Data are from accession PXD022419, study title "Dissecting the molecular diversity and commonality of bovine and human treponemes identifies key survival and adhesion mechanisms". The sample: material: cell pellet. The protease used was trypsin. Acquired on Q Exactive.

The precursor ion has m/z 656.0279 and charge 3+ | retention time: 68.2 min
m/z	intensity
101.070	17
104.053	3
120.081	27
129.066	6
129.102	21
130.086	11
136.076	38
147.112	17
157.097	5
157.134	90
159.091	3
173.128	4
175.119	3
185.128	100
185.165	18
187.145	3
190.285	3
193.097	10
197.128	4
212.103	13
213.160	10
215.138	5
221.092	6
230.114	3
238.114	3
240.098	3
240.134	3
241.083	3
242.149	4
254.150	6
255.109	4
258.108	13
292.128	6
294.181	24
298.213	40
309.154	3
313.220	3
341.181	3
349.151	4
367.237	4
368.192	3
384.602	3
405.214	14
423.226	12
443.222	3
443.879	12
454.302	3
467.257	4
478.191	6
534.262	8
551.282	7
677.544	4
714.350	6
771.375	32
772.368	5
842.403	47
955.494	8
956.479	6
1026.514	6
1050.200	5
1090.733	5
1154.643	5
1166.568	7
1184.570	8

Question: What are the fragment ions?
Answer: 147.112 = y1 +K, 294.181 = y2 +F, 423.226 = y3 +E, 551.282 = y4 +Q, 714.350 = y5 +Y, 771.375 = y6 +G, 842.403 = y7 +A, 955.494 = y8 +L, 1026.514 = y9 +A, 185.128 = b2 +AI, 298.213 = b3 +I, 454.302 = b5 +VG, 129.102 = y1-H2O, 130.086 = y1-NH3, 405.214 = y3-H2O, 534.262 = y4-NH3, 1166.568 = y11-H2O, 157.134 = a2, 129.066 = int(GA), 157.097 = int(VG), 185.165 = int(IV-CO), 193.097 = int(GY-CO), 212.103 = int(GTA-H2O), 213.160 = int(IV), 221.092 = int(GY), 230.114 = int(GTA), 240.098 = int(QE-H2O), 242.149 = int(LAG), 258.108 = int(QE), 292.128 = int(YQ), 349.151 = int(GYQ), 478.191 = int(GYQE), 101.070 = Imm-Q, 120.081 = Imm-F, 136.076 = Imm-Y

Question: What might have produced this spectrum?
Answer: AIIVGAGSLGTALAGYQEFK
Confidence: 0.99

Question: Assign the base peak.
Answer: Peak m/z 185.128 -> b2: the first 2 residues (AI), charge 1+.